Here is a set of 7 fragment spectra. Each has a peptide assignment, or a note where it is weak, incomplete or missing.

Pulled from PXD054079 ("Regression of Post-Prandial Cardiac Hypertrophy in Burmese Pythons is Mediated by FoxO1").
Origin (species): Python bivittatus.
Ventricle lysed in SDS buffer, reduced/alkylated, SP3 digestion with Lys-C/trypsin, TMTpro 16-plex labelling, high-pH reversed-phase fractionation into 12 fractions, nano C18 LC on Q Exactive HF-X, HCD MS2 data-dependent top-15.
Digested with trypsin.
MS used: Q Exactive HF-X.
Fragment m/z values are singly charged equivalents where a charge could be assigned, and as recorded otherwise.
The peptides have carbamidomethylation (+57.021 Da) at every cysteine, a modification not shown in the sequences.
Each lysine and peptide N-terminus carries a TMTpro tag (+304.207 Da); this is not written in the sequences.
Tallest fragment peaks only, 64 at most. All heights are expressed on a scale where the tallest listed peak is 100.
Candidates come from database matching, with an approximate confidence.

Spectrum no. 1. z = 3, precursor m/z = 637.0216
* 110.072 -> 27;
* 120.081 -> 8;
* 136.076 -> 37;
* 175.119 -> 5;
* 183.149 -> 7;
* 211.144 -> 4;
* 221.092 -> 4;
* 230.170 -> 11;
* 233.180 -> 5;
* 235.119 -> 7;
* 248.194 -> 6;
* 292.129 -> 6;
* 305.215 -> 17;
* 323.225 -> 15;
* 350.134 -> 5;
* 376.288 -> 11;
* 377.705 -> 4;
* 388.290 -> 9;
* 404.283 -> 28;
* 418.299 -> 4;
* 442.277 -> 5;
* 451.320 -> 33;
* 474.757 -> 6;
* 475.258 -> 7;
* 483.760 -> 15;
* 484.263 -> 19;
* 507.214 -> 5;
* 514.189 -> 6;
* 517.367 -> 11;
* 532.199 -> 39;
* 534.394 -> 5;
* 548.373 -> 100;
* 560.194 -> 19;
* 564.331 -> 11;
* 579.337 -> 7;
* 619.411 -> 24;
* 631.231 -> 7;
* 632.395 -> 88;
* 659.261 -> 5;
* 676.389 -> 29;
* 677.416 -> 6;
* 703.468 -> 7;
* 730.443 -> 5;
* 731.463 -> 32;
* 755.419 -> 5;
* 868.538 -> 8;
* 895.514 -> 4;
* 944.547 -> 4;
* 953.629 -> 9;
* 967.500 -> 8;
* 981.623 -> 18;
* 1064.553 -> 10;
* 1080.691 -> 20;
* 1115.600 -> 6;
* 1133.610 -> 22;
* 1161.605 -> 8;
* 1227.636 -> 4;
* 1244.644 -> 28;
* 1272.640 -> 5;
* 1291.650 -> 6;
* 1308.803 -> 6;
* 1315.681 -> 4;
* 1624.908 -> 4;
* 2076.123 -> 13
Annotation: {"305.215": "cleaved tag", "376.288": "a1", "404.283": "b1", "451.320": "y1", "517.367": "b2", "548.373": "y2", "560.194": "int PD[Cation:Al]PPE", "619.411": "y3", "631.231": "int PD[Cation:Al]PPEA", "632.395": "b3", "703.468": "a4", "730.443": "y4-H2O", "731.463": "b4", "967.500": "b6", "1064.553": "b7", "1133.610": "a8", "1161.605": "b8", "1272.640": "b9-H2O"}
Leading candidate: VIDVPDPPEAPK + an aluminium ion in place of three protons (+23.958 Da) (site open) (90%)
Protein: Myosin-binding protein C, cardiac-type (LOC103059827, A0A9F2QZM3); Protein positions: 80-91; Organism: Python bivittatus

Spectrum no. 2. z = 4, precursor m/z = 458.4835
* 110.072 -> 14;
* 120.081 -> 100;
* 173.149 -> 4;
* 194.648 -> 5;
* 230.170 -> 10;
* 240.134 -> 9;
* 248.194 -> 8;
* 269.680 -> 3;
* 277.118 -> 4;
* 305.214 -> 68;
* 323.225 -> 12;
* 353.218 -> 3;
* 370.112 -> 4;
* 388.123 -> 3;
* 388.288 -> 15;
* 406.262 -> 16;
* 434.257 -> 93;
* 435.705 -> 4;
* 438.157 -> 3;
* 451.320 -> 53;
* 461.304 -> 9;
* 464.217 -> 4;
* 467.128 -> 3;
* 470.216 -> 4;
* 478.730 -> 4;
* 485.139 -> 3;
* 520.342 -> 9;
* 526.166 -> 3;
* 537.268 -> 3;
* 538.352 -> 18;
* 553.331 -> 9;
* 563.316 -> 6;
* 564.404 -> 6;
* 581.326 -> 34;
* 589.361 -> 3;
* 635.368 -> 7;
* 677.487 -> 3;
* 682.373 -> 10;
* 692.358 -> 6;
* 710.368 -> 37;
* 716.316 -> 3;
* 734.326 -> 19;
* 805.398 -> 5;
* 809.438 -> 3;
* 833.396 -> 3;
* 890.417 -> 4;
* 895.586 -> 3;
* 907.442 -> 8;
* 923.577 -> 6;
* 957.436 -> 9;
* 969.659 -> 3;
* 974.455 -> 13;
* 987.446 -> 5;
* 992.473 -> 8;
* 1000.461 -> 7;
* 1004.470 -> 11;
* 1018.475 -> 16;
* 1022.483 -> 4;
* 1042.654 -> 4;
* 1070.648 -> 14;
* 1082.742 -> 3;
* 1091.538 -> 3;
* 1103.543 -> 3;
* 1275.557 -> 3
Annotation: {"120.081": "immonium F", "269.680": "y2++", "305.214": "cleaved tag", "406.262": "a1", "434.257": "b1", "451.320": "y1", "520.342": "y2-H2O", "538.352": "y2", "553.331": "a2", "563.316": "b2-H2O", "581.326": "b2", "635.368": "y3-NH3", "716.316": "b3-H2O", "734.326": "b3", "805.398": "a4", "833.396": "b4", "1275.557": "b8-H2O"}
Leading candidate: EFEVSQMNSK plus an aluminium ion in place of three protons (+23.958 Da), site not determined (90%)
Protein: Myosin heavy chain, cardiac muscle isoform isoform X3 (LOC103050634, A0A9F2QWV4); Protein positions: 1174-1183; Organism: Python bivittatus

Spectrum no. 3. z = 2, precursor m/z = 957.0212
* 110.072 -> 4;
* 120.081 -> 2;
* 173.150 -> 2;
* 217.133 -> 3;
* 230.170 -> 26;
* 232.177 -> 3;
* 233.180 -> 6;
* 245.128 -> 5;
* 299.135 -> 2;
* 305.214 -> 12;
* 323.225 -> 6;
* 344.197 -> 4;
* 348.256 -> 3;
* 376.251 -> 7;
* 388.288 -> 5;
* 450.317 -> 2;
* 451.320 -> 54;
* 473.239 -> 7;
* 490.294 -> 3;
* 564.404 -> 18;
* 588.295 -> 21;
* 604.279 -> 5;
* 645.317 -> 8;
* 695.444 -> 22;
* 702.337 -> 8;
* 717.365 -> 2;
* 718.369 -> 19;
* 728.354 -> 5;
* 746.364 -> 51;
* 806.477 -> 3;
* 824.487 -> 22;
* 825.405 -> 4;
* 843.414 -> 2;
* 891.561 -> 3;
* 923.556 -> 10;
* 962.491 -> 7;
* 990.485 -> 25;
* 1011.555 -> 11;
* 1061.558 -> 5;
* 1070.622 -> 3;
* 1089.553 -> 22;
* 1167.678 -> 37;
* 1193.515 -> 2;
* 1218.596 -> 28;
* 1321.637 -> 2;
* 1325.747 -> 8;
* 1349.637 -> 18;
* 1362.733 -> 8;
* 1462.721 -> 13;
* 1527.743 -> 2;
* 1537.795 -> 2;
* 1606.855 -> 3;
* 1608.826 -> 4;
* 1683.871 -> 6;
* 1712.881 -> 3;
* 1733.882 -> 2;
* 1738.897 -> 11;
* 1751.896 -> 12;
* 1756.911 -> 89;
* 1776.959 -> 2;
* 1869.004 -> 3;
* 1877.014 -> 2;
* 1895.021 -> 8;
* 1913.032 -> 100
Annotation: {"120.081": "immonium F", "217.133": "int PF-CO", "245.128": "int PF", "305.214": "cleaved tag", "344.197": "int PFV", "348.256": "a1", "376.251": "b1", "451.320": "y1", "473.239": "int PFVE", "564.404": "y2", "588.295": "b3", "604.279": "int PFVEM", "645.317": "b4", "695.444": "y3", "717.365": "int PFVEMI", "718.369": "a5", "728.354": "b5-H2O", "746.364": "b5", "806.477": "y4-H2O", "824.487": "y4", "825.405": "b6-H2O", "843.414": "b6", "923.556": "y5", "962.491": "a7", "990.485": "b7", "1061.558": "a8", "1070.622": "y6", "1089.553": "b8", "1167.678": "y7", "1218.596": "b9", "1321.637": "a10", "1325.747": "y9", "1349.637": "b10", "1462.721": "b11", "1537.795": "y11", "1913.032": "parent"}
Leading candidate: AD[Dehydrated]DGTPFVEMIK (45%) / ADD[Dehydrated]GTPFVEMIK (45%)
These differ only in where the modification sits.
Protein: Fructose-bisphosphate aldolase (ALDOC, A0A9F2RCU9); Protein positions: 97-108; Organism: Python bivittatus

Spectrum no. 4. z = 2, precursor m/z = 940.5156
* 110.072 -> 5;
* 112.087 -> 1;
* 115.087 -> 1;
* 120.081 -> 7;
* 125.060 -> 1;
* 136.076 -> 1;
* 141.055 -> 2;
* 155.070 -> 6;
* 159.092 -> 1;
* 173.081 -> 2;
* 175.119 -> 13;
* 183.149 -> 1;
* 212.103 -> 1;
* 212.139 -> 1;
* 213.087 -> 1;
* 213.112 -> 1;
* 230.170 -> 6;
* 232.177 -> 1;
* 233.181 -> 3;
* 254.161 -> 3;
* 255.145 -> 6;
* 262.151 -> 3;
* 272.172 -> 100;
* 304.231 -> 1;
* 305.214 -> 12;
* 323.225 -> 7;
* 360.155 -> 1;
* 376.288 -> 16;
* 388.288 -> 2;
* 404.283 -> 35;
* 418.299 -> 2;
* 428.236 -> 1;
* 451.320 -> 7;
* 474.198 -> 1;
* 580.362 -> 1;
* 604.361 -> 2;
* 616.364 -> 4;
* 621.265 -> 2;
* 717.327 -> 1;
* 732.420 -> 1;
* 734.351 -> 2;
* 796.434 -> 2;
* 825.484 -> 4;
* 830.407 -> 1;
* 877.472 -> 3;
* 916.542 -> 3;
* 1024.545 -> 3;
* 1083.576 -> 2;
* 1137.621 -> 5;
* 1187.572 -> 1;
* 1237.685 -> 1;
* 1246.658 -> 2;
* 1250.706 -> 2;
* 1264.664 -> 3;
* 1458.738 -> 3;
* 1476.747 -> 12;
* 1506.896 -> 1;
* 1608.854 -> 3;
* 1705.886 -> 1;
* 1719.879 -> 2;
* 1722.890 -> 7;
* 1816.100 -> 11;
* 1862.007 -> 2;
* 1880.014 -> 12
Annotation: nothing assigned
Leading candidate: not identified

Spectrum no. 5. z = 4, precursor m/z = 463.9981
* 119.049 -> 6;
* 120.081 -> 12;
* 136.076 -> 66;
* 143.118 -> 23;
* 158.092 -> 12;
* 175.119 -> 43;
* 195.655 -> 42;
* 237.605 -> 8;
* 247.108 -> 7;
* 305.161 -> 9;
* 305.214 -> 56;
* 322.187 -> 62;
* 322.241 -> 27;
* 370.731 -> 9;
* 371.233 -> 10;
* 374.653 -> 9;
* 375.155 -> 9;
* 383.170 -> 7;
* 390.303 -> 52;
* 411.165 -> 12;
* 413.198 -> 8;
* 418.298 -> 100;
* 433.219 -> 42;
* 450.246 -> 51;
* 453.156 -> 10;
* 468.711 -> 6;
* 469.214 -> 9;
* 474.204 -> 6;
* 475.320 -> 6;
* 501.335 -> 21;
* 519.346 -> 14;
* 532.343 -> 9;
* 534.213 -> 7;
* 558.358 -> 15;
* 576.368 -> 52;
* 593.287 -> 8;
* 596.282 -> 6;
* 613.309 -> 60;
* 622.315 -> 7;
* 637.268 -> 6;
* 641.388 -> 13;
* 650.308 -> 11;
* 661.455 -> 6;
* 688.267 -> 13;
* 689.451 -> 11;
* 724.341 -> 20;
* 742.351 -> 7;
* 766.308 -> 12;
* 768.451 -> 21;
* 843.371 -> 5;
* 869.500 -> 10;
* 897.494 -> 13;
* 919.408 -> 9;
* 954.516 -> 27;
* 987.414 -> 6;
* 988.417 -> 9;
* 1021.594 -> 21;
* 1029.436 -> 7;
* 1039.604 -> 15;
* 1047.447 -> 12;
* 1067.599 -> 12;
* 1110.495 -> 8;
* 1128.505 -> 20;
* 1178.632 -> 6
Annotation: {"120.081": "immonium F", "136.076": "immonium Y", "158.092": "y1-NH3", "175.119": "y1", "305.161": "y2-NH3", "305.214": "cleaved tag", "322.187": "y2", "374.653": "y5-H2O++", "390.303": "a1", "418.298": "b1", "433.219": "y3-NH3", "450.246": "y3", "453.156": "int EGLE[Cation:Al]", "468.711": "y7++", "501.335": "b2-H2O", "519.346": "b2", "558.358": "b3-H2O", "576.368": "b3", "596.282": "y4-NH3", "613.309": "y4", "661.455": "a4", "689.451": "b4", "766.308": "y5", "1047.447": "y8-H2O"}
Leading candidate: ITGLVEGLEYQFR and an aluminium ion in place of three protons (+23.958 Da), position not fixed by the fragments (90%)
Protein: Titin (TTN, A0A9F5I8Y1); Protein positions: 28195-28207; Organism: Python bivittatus

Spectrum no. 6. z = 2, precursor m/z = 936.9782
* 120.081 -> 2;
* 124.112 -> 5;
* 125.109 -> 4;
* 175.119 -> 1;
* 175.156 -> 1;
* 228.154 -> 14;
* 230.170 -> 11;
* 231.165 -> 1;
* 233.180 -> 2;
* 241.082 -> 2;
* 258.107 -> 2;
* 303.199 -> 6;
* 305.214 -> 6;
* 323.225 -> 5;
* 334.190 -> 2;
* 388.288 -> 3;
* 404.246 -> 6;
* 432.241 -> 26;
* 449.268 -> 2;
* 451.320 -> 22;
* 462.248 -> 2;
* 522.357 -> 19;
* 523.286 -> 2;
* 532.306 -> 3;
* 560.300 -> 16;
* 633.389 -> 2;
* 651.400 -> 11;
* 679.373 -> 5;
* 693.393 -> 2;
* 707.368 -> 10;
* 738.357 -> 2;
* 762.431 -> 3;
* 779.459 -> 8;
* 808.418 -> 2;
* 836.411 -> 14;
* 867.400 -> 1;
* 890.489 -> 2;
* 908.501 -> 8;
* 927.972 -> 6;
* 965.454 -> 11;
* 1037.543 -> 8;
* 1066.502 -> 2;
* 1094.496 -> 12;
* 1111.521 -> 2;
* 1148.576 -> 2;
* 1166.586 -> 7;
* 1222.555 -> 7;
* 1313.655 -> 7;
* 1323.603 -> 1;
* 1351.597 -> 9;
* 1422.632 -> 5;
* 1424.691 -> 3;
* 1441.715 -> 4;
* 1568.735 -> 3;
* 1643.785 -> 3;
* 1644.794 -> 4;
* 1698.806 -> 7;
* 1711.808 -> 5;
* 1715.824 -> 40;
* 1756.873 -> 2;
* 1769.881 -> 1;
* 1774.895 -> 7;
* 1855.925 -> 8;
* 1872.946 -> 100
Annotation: {"305.214": "cleaved tag", "451.320": "y1", "522.357": "y2", "633.389": "y3-H2O", "651.400": "y3", "679.373": "a3", "707.368": "b3", "762.431": "y4-NH3", "779.459": "y4", "808.418": "a4", "836.411": "b4", "890.489": "y5-H2O", "908.501": "y5", "927.972": "parent-H2O++", "965.454": "b5", "1037.543": "y6", "1066.502": "a6", "1094.496": "b6", "1148.576": "y7-H2O", "1166.586": "y7", "1222.555": "b7", "1323.603": "a8", "1351.597": "b8", "1422.632": "b9", "1872.946": "parent"}
Leading candidate: E[Dehydrated]QYEEEQEAK (85%) / something else (15%)
Theoretical neutral mass: 1871.9398 Da; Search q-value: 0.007; Residues the ladder does not order: E1-Y3

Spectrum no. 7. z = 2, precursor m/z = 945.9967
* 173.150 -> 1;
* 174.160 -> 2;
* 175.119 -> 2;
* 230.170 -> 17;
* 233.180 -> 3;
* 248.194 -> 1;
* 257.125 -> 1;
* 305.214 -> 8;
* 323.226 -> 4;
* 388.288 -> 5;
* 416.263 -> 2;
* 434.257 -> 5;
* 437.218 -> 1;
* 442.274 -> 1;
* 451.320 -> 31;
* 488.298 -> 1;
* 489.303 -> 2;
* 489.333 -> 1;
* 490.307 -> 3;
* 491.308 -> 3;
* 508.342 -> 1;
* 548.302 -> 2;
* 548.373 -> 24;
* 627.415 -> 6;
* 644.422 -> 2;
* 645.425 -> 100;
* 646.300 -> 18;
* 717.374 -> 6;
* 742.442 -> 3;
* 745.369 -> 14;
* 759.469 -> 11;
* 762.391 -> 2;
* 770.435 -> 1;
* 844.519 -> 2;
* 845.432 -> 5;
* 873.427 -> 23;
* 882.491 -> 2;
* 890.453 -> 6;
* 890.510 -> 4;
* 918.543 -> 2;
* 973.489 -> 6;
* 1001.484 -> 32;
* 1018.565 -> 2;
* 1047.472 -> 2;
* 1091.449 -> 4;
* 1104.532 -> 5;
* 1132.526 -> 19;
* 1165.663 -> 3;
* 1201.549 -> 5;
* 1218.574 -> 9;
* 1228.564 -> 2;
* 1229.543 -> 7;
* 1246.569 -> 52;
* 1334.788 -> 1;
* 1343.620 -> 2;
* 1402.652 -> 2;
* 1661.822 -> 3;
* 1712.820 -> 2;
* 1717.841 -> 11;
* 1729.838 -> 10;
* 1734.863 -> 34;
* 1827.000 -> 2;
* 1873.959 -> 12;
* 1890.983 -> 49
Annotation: {"257.125": "int QQ", "305.214": "cleaved tag", "434.257": "b1", "451.320": "y1", "548.373": "y2", "627.415": "y3-H2O", "645.425": "y3", "646.300": "b3", "717.374": "a4", "742.442": "y4-NH3", "745.369": "b4", "759.469": "y4", "845.432": "a5", "873.427": "b5", "890.510": "y5", "973.489": "a6", "1001.484": "b6", "1018.565": "y6", "1104.532": "a7", "1132.526": "b7", "1218.574": "a8", "1228.564": "b8-H2O", "1229.543": "b8-NH3", "1246.569": "b8", "1343.620": "b9", "1890.983": "parent"}
Leading candidate: ED[Dehydrated]DVQQMNPPK (45%) / EDD[Dehydrated]VQQMNPPK (45%)
These differ only in where the modification sits.
Protein: Myosin heavy chain, cardiac muscle isoform isoform X3 (LOC103050634, A0A9F2QWV4); Protein positions: 160-170; Organism: Python bivittatus